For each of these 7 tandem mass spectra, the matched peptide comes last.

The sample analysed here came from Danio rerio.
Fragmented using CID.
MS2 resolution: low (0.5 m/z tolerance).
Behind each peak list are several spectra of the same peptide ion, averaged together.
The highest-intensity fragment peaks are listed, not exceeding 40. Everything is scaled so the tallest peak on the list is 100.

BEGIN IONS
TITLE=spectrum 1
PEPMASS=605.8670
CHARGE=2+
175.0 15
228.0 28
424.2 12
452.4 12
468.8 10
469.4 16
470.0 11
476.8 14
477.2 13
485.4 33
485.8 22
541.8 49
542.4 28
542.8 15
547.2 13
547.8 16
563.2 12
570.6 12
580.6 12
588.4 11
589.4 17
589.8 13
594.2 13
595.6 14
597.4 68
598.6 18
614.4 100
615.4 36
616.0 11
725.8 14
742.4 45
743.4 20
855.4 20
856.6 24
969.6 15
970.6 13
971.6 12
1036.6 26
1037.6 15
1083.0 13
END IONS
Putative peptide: KINIKPQVDR (99%)
Fragment annotation: 175.0: y1, 469.4: b4, 485.4: y8^2, 541.8: y9^2, 614.4: y5, 615.4: y5+i, 742.4: y6, 743.4: y6+i, 855.4: y7, 969.6: y8, 1036.6: b9, 1037.6: b9+i

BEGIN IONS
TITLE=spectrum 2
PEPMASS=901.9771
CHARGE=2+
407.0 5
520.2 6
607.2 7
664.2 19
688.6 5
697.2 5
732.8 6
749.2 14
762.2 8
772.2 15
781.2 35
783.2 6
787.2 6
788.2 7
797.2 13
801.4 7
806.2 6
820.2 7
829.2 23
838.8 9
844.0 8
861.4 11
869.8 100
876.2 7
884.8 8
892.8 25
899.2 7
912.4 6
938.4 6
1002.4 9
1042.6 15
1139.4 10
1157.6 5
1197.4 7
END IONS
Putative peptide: LKGEAM[Oxidation]DLQHGSLFLK (99%)
Fragment annotation: 407.0: y3, 520.2: y4, 607.2: y5, 664.2: y6, 772.2: b14^2 or y14-H2O^2, 781.2: y14^2, 783.2: y7-H2O, 801.4: y7, 829.2: b15^2, 892.8: precursor-H2O^2, 912.4: y8-NH3, 1002.4: b9, 1042.6: y9, 1139.4: b10, 1157.6: y10

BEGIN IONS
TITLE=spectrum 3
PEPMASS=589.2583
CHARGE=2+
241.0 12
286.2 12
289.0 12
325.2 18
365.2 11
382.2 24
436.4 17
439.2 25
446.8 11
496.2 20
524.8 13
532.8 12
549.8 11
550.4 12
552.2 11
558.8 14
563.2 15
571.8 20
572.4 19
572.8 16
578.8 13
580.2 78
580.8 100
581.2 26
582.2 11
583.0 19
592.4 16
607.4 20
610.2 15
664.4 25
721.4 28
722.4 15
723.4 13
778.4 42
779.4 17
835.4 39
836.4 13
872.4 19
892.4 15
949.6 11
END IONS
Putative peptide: GGGGGGGGGGGNFNR (99%)
Fragment annotation: 286.2: b5, 325.2: b6-H2O, 382.2: b7-H2O, 436.4: y3, 439.2: b8-H2O, 446.8: y10^2, 496.2: b9-H2O, 550.4: y4, 580.2: precursor-H2O^2, 607.4: y5, 610.2: b11-H2O, 664.4: y6, 721.4: y7, 722.4: y7+i, 778.4: y8, 779.4: y8+i, 835.4: y9, 836.4: y9+i, 872.4: b13-NH3, 892.4: y10, 949.6: y11

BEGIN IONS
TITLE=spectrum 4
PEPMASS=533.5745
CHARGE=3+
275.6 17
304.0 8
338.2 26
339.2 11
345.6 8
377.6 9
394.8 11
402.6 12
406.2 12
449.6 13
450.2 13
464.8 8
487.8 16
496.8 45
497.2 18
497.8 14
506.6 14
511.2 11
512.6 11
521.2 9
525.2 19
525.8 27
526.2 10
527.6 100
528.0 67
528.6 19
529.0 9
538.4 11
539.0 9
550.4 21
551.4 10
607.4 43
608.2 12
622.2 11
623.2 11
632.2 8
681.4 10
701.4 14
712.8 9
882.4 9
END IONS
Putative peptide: HIGMVYSGM[Oxidation]GPDYR (99%)
Fragment annotation: 338.2: y2, 394.8: b7^2, 406.2: y7^2, 487.8: b9-H2O^2, 496.8: b9^2, 527.6: precursor-H2O^3, 538.4: b5, 550.4: y4, 551.4: y4+i, 607.4: y5, 701.4: b6, 712.8: b13^2

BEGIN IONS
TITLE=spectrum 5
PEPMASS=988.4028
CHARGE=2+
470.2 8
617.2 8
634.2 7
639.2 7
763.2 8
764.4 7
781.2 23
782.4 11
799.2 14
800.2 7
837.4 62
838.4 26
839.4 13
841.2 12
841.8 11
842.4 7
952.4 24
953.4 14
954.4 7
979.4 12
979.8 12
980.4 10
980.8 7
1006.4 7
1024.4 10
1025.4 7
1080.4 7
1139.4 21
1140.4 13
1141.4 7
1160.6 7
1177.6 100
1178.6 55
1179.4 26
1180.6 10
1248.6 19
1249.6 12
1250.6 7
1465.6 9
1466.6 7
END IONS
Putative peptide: FFSEGC[Carbamidomethyl]APGADPTSNMC[Carbamidomethyl]K (99%)
Fragment annotation: 639.2: y5, 781.2: b7-H2O, 799.2: b7, 800.2: b7+i, 837.4: y7, 838.4: y7+i, 841.2: y16^2, 952.4: y8, 953.4: b9, 954.4: b9+i, 979.4: precursor-H2O^2, 1024.4: b10, 1025.4: b10+i, 1080.4: y10, 1139.4: b11, 1140.4: b11+i, 1160.6: y11-NH3, 1177.6: y11, 1178.6: y11+i, 1248.6: y12, 1249.6: y12+i, 1465.6: y14, 1466.6: y14+i

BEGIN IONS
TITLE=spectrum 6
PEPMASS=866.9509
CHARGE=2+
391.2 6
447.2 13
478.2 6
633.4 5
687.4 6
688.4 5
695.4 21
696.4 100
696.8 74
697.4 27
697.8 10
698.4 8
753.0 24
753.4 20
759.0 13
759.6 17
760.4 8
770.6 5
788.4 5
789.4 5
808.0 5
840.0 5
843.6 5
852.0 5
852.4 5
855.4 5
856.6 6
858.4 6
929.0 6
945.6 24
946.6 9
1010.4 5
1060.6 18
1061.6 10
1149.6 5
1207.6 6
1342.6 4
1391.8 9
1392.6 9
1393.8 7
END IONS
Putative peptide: LDIPSFDWPIASFPK (99%)
Fragment annotation: 391.2: y3, 478.2: y4, 687.4: y12-H2O^2, 696.4: y12^2, 753.0: y13^2, 759.6: y7, 760.4: y7+i, 770.6: b7-H2O, 788.4: b7, 945.6: y8, 946.6: y8+i, 1060.6: y9, 1061.6: y9+i, 1207.6: y10, 1342.6: b12, 1391.8: y12

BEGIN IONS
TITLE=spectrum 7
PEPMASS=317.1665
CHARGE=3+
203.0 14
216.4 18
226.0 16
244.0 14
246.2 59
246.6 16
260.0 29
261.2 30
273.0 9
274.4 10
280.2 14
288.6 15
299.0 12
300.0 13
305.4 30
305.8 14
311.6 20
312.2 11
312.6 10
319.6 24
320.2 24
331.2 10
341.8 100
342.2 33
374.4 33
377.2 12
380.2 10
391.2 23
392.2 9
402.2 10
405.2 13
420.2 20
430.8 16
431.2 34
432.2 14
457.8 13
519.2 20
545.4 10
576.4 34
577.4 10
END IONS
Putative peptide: E[Glu->pyro-Glu]GVHGGGLNK (99%)
Fragment annotation: 261.2: y2, 288.6: b7^2, 341.8: y7^2, 374.4: y3, 391.2: y8^2, 402.2: b9^2, 405.2: b4, 431.2: y4, 519.2: b6, 545.4: y6, 576.4: b7, 577.4: b7+i